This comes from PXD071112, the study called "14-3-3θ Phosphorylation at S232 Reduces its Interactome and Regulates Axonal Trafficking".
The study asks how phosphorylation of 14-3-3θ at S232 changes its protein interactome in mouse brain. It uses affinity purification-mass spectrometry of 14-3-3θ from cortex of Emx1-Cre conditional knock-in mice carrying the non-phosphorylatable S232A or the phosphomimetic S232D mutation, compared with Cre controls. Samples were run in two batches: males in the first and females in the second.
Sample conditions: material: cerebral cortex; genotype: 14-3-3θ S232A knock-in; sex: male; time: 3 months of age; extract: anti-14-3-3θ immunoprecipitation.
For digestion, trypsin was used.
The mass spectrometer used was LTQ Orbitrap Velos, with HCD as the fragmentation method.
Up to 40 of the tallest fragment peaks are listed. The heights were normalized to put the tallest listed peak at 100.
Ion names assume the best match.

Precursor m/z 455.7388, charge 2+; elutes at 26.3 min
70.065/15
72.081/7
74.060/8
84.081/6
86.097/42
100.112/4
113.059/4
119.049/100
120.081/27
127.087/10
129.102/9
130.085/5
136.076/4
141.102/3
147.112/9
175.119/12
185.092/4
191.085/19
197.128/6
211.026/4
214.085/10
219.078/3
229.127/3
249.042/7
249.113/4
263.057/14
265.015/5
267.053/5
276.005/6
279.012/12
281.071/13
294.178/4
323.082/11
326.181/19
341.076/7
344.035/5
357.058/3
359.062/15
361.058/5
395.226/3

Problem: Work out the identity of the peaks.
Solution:
- y1 +K, 147.112
- y2 +F, 294.178
- y3 +T, 395.226
- b2 +M[Oxidation]A, 219.078
- y1-H2O, 129.102
- y1-NH3, 130.085
- a2, 191.085
- P immonium, 70.065
- T immonium, 74.060
- K-NH3 immonium, 84.081
- L/I immonium, 86.097
- F immonium, 120.081

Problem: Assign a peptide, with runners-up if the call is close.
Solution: M[Oxidation]APSLTFK (prob. 95%)

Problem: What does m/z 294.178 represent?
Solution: mz=294.178; ion=y2; description=the last 2 residues (FK), charge 1+

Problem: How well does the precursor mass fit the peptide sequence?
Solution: The expected m/z is 455.7388, making the error +0.1 ppm.

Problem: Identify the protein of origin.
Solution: Neurofibromin (Nf1, Q04690), residues 462 to 469.

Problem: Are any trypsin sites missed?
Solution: There are none.